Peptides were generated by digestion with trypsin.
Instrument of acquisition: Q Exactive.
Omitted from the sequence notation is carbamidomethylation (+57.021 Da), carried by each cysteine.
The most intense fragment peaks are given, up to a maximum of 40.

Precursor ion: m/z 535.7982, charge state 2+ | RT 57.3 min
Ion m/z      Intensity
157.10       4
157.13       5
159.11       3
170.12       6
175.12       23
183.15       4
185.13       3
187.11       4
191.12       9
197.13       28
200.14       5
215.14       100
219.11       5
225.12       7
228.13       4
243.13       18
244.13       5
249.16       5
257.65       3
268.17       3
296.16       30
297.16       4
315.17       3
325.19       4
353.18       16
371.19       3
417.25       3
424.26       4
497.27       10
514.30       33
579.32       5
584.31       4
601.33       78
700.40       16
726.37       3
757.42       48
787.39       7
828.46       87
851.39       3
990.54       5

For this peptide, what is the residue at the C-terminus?
Arginine (R)

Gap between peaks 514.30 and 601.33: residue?
The interval measures 87.03 and matches serine (S), residue mass 87.03.

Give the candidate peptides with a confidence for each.
EIAGVSPLER (99%)

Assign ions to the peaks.
175.12 y1+, 417.25 y3+, 514.30 y4+, 601.33 y5+, 700.40 y6+, 757.42 y7+, 828.46 y8+, 243.13 b2+, 371.19 b4+, 497.27 y4-NH3+, 225.12 b2-H2O+, 296.16 b3-H2O+, 353.18 b4-H2O+, 215.14 a2+, 157.10 int. GV, 157.13 int. IA-CO, 159.11 int. VS-CO, 185.13 int. IA, 187.11 int. VS, 228.13 int. AGV, 244.13 int. GVS, 315.17 int. AGVS

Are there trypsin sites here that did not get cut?
No site was missed.